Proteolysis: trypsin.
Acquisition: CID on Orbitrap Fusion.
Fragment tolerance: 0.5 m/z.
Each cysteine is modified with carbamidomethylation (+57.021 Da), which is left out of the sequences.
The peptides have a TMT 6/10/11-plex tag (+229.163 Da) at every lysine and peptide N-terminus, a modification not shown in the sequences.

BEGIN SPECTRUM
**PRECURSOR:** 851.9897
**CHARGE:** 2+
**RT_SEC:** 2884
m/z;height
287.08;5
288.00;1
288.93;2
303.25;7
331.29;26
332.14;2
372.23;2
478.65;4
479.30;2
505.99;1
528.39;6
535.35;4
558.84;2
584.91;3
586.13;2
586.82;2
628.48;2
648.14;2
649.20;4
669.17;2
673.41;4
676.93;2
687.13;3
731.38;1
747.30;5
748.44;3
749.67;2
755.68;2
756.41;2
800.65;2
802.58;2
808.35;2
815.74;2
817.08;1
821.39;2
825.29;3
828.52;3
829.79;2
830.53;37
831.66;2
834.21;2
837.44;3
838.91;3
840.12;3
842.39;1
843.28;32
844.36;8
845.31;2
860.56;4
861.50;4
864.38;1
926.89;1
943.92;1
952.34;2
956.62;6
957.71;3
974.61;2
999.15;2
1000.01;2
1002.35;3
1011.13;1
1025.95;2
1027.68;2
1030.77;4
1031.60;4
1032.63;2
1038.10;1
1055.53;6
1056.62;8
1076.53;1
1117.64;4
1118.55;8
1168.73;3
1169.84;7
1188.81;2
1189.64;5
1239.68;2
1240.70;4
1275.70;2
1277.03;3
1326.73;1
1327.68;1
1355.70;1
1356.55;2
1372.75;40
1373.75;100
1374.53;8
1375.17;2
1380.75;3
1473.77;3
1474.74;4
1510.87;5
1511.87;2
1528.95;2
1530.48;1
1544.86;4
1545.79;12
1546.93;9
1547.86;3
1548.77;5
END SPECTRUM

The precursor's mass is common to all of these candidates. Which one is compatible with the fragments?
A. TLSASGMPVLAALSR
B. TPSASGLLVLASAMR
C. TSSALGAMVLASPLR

B fits best. A count of matched b and y ions gives 8 for A, 21 for B and 9 for C.

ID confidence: 99%
Assignments:
303.25 a1
331.29 b1
535.35 y5
648.14 y6
673.41 b5
747.30 y7
748.44 y7 M+1
825.29 b7-H2O
860.56 y8
1027.68 a9
1055.53 b9
1117.64 y11
1168.73 b10
1188.81 y12
1239.68 b11
1372.75 y14
1510.87 b14-H2O
1511.87 b14-H2O M+1
1528.95 b14